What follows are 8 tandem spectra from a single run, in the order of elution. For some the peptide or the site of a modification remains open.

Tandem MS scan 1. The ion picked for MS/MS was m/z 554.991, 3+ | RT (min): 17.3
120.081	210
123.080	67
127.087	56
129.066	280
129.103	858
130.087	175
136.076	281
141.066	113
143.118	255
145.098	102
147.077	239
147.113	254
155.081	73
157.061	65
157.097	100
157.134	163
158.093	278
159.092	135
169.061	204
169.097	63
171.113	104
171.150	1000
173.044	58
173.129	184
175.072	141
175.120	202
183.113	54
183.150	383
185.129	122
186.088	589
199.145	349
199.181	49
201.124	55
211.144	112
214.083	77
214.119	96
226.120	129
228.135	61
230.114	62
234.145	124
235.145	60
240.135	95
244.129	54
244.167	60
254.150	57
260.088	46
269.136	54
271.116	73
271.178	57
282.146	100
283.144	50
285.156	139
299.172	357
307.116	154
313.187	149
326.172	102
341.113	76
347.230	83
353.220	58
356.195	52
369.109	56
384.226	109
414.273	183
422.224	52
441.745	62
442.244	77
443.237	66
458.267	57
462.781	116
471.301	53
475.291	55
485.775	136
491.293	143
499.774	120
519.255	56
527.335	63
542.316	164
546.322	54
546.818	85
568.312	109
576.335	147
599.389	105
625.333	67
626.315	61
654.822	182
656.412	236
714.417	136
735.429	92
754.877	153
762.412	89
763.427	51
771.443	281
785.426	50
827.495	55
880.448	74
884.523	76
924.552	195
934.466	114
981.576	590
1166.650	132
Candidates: {"VVNAIGQPIDGK[+57.0215]GPIK": 0.65, "another sequence or form": 0.35}
Labelled peaks: {"y1": 147.113, "y4": 414.273, "y5": 599.389, "y6": 656.412, "y7": 771.443, "y8": 884.523, "y9": 981.576, "y9^2": 491.293, "y11": 1166.650, "b2": 199.145, "b3": 313.187, "b4": 384.226, "y1-18": 129.103, "y1-17": 130.087, "y10-18^2": 546.322, "b8-17": 762.412, "a2": 171.150, "internal-VNA": 285.156, "internal-NAI": 299.172, "internal-PID": 326.172, "internal-NAIG": 356.195, "internal-PIDGK[+57.0215]": 568.312, "internal-PIDGK[+57.0215]G": 625.333}

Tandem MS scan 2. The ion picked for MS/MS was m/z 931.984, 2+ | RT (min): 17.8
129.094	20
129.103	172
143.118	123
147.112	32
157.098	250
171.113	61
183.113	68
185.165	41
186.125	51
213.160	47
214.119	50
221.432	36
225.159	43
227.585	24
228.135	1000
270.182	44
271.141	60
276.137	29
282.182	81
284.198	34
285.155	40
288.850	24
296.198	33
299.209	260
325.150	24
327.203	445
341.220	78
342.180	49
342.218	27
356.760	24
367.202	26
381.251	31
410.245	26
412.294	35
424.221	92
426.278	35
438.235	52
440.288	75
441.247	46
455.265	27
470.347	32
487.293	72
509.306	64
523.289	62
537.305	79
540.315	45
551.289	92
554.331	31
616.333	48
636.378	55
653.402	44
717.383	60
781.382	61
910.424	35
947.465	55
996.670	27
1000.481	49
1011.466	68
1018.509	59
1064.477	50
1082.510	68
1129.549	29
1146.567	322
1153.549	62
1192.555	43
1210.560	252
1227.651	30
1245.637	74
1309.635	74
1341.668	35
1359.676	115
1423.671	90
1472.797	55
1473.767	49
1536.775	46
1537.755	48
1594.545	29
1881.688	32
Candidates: {"GVAVINVGAATETEM[+15.9949]KEK": 0.99}
Labelled peaks: {"y1": 147.112, "y4": 551.289, "y6": 781.382, "y7": 910.424, "y8": 1011.466, "y9": 1082.510, "y10": 1153.549, "y11": 1210.560, "y12": 1309.635, "y13": 1423.671, "y14": 1536.775, "b2": 157.098, "b3": 228.135, "b4": 327.203, "b5": 440.288, "b6": 554.331, "b7": 653.402, "y5-64": 616.333, "y6-64": 717.383, "y8-64": 947.465, "y9-64": 1018.509, "y9-18": 1064.477, "y11-64": 1146.567, "y11-18": 1192.555, "y12-64": 1245.637, "y13-64": 1359.676, "b6-17": 537.305, "b7-17": 636.378, "a2": 129.103, "a4": 299.209, "a5": 412.294, "internal-VA-28": 143.118, "internal-VA": 171.113, "internal-VI-28": 185.165, "internal-NV-28": 186.125, "internal-VI": 213.160, "internal-NV": 214.119, "internal-VAV": 270.182, "internal-NVG": 271.141, "internal-M[+15.9949]K": 276.137, "internal-AVI": 284.198, "internal-NVGA": 342.180}

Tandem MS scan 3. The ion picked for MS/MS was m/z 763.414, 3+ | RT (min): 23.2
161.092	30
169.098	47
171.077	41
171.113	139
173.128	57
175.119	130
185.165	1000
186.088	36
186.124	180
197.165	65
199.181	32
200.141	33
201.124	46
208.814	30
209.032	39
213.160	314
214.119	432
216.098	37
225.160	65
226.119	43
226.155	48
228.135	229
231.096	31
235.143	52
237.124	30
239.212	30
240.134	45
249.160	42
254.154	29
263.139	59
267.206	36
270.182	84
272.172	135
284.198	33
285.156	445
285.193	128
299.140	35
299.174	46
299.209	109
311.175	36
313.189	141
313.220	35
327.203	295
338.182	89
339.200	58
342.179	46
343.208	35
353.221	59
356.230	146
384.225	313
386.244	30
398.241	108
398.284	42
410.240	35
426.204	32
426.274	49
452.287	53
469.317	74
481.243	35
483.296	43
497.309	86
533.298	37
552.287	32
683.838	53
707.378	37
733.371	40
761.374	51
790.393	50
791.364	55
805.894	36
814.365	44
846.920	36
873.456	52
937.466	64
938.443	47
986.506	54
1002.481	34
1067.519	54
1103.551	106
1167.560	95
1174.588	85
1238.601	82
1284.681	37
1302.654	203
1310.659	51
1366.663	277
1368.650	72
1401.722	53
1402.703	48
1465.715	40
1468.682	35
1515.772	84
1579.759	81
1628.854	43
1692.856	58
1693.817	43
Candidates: {"IVGGVAVINVGAATETEM[+15.9949]KEK[+27.9949]K": 0.55, "IVGGVAVINVGAATETEM[+15.9949]K[+27.9949]EKK": 0.25, "IVGGVAVINVGAATETEM[+15.9949]KEKK[+27.9949]": 0.10}
Labelled peaks for the first candidate: {"y5": 707.378, "y7": 937.466, "y9": 1167.560, "y10": 1238.601, "y12": 1366.663, "y12^2": 683.838, "y13": 1465.715, "y13^2": 733.371, "y14": 1579.759, "y14^2": 790.393, "y15": 1692.856, "y15^2": 846.920, "b2": 213.160, "b3": 270.182, "b4": 327.203, "b5": 426.274, "b6": 497.309, "y2-18": 285.193, "y12-64": 1302.654, "y13-64": 1401.722, "y14-64": 1515.772, "y15-64": 1628.854, "a2": 185.165, "a4": 299.209, "a6": 469.317, "internal-VGG": 214.119, "internal-GVA": 228.135, "internal-AVI": 284.198, "internal-GGVA": 285.156, "internal-VGAA": 299.174, "internal-VGGV": 313.189, "internal-NVGA": 342.179, "internal-INVG": 384.225, "internal-AVIN": 398.241}

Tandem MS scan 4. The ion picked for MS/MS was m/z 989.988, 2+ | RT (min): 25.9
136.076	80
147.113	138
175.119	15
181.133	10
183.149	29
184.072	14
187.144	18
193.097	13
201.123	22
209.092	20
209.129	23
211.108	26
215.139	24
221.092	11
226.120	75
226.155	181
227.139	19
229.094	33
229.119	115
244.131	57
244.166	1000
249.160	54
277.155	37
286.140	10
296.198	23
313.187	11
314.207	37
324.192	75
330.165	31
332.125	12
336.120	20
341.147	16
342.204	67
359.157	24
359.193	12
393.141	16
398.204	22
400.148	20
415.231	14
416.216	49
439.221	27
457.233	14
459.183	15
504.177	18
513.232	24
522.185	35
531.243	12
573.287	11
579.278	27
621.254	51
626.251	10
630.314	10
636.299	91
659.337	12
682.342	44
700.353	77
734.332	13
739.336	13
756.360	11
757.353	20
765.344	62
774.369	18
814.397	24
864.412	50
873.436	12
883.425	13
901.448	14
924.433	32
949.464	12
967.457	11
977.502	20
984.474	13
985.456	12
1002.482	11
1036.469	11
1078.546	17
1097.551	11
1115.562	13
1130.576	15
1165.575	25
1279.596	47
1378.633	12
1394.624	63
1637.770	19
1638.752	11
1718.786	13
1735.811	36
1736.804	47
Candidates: {"[+27.9949]-VTIDKDNSTIVEGYGDPK": 0.90}
Labelled peaks: {"y1": 147.113, "y2": 244.166, "y3": 359.193, "y4": 416.216, "y5": 579.278, "y6": 636.299, "y7": 765.344, "y8": 864.412, "y9": 977.502, "y10": 1078.546, "y11": 1165.575, "y15": 1637.770, "b2": 229.119, "b3": 342.204, "b4": 457.233, "b6": 700.353, "b7": 814.397, "b9": 1002.482, "b10": 1115.562, "b16": 1735.811, "y2-18": 226.155, "y2-17": 227.139, "y4-18": 398.204, "b2-18": 211.108, "b3-18": 324.192, "b4-18": 439.221, "b6-18": 682.342, "b8-18": 883.425, "b9-18": 984.474, "b9-17": 985.456, "b10-18": 1097.551, "b16-17": 1718.786, "a2": 201.123, "a3": 314.207, "internal-TI-28": 187.144, "internal-GY-28": 193.097, "internal-TI": 215.139, "internal-GY": 221.092, "internal-DK": 244.131, "internal-VEG": 286.140, "internal-TID": 330.165, "internal-YGD": 336.120, "internal-DKD": 359.157, "internal-GYGD": 393.141, "Y immonium": 136.076, "b16 M+1": 1736.804}

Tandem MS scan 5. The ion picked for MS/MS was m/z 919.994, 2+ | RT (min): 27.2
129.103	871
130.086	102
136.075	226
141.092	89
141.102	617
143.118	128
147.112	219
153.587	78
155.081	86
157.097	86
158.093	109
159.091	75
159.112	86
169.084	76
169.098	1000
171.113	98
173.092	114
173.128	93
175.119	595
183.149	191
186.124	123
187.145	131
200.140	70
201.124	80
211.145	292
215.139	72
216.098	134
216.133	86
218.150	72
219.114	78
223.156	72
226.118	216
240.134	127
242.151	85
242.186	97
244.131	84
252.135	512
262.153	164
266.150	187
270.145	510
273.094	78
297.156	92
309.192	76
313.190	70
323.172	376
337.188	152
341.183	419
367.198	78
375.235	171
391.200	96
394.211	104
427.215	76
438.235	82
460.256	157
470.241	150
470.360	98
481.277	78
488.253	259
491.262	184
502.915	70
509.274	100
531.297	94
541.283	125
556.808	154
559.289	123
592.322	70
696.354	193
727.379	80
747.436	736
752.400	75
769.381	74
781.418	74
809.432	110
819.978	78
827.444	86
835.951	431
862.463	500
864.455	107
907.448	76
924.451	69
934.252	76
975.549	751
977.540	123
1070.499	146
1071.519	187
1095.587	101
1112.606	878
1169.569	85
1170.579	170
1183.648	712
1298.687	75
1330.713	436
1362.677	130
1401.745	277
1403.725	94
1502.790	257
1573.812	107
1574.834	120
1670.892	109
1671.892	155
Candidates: {"PAPATAFAHLDATTVLSR": 0.99}
Labelled peaks: {"y1": 175.119, "y2": 262.153, "y3": 375.235, "y7": 747.436, "y8": 862.463, "y9": 975.549, "y10": 1112.606, "y10^2": 556.808, "y11": 1183.648, "y11^2": 592.322, "y12": 1330.713, "y13": 1401.745, "y14": 1502.790, "y16": 1670.892, "y16^2": 835.951, "b2": 169.098, "b3": 266.150, "b4": 337.188, "b5": 438.235, "b6": 509.274, "b8": 727.379, "y1-17": 158.093, "y10-17": 1095.587, "y16-17^2": 827.444, "b6-18": 491.262, "a2": 141.102, "a4": 309.192, "a6": 481.277, "internal-AT-18": 155.081, "internal-AT": 173.092, "internal-TV-28": 173.128, "internal-TV": 201.124, "internal-AF": 219.114, "internal-ATA-18": 226.118, "internal-APA": 240.134, "internal-ATA": 244.131, "internal-PAT-18": 252.135, "internal-PAT": 270.145, "internal-APAT": 341.183, "internal-ATAF": 391.200, "internal-PATAF": 488.253, "internal-PATAFA": 559.289, "y16 M+1": 1671.892}

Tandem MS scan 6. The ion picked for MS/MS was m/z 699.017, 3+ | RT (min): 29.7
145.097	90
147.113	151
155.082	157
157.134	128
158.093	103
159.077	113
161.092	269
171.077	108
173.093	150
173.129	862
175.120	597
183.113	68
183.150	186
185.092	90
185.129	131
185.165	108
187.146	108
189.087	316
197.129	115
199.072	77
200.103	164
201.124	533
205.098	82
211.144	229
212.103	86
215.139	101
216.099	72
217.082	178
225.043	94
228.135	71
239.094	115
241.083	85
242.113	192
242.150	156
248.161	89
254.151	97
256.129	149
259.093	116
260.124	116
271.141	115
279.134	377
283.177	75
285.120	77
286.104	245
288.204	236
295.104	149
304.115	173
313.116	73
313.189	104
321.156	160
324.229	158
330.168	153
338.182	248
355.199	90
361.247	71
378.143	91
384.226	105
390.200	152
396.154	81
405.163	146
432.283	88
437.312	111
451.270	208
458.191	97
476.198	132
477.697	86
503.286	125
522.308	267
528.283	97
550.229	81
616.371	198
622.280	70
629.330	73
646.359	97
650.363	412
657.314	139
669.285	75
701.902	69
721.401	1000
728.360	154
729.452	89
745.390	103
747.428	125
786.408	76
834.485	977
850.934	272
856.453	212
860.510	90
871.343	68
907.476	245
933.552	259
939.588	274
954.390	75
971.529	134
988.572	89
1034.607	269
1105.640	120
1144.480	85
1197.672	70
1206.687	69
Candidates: no peptide assigned

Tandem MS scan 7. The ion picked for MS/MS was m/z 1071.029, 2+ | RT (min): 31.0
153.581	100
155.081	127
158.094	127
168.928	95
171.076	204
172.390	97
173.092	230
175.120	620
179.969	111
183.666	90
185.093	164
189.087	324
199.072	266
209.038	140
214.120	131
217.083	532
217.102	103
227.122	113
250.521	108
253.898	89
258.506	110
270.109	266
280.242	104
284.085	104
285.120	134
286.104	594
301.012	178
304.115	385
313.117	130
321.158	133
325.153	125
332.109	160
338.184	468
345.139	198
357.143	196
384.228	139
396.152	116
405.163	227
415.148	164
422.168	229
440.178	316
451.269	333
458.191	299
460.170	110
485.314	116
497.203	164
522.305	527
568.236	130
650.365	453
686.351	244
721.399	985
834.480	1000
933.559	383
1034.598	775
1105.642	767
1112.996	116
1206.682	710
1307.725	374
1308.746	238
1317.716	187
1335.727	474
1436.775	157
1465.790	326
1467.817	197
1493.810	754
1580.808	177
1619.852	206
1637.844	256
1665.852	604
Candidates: {"TSDTAGDGTT[+27.9949]TATVLAQAIYR": 0.65, "TSDTAGDGT[+27.9949]TTATVLAQAIYR": 0.25}
Labelled peaks for the first candidate: {"y1": 175.120, "y2": 338.184, "y3": 451.269, "y4": 522.305, "y5": 650.365, "y6": 721.399, "y7": 834.480, "y8": 933.559, "y9": 1034.598, "y10": 1105.642, "y11": 1206.682, "y12": 1335.727, "y13": 1436.775, "y14": 1493.810, "y16": 1665.852, "b2": 189.087, "b3": 304.115, "b4": 405.163, "y1-17": 158.094, "y2-17": 321.158, "y12-18": 1317.716, "b2-18": 171.076, "b3-18": 286.104, "b5-18": 458.191, "internal-TA-18": 155.081, "internal-TA": 173.092, "internal-DT-18": 199.072, "internal-DT": 217.083, "internal-DTAG": 345.139, "internal-LAQA": 384.228}

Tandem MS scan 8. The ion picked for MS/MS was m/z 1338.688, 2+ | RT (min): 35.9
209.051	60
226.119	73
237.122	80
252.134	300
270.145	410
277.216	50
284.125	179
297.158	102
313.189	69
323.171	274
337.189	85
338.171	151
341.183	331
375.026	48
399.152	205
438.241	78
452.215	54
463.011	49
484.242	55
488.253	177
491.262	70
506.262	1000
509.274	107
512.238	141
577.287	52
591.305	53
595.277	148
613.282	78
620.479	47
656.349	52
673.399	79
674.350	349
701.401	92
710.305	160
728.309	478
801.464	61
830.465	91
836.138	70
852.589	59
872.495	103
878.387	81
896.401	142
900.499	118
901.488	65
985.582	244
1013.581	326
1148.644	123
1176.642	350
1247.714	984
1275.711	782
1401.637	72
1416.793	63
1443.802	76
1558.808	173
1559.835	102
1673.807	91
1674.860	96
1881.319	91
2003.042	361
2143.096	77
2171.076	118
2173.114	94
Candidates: {"RGSITSVQAIYVPADDLTDPAPATAF": 0.90}
Labelled peaks: {"y2": 237.122, "y3": 338.171, "y5": 506.262, "y6": 577.287, "y7": 674.350, "y14": 1401.637, "b7": 701.401, "b9": 900.499, "b10": 1013.581, "b11": 1176.642, "b12": 1275.711, "b14": 1443.802, "b15": 1558.808, "b19": 2003.042, "b21": 2171.076, "y5-18": 488.253, "y7-18": 656.349, "a7": 673.399, "a9": 872.495, "a10": 985.582, "a11": 1148.644, "a12": 1247.714, "a21": 2143.096, "internal-PAT-18": 252.134, "internal-PAT": 270.145, "internal-PAD": 284.125, "internal-QAI": 313.189, "internal-PAPA": 337.189, "internal-APAT": 341.183, "internal-PADD": 399.152, "internal-PAPATA": 509.274, "internal-PADDL": 512.238, "internal-PADDLT": 613.282}

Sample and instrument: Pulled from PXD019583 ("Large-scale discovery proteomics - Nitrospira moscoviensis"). The sample was prepared from Nitrospira moscoviensis. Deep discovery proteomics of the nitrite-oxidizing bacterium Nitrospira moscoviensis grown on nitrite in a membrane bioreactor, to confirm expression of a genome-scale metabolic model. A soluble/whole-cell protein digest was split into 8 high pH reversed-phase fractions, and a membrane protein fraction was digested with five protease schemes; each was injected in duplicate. Proteins were cut into peptides with trypsin. The experiment used Q Exactive as its mass spectrometer.